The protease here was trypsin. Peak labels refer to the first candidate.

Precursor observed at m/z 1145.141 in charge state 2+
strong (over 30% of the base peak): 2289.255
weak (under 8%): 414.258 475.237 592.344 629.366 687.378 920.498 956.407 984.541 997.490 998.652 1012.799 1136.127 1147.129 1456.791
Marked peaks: 629.366 [y6] | 687.378 [b6] | 1456.791 [y13-H2O] | 1136.127 [precursor-H2O²⁺] | 2289.255 [precursor]
Leading candidate: NNLVFVQTDKPIYKPGQTVK 0.60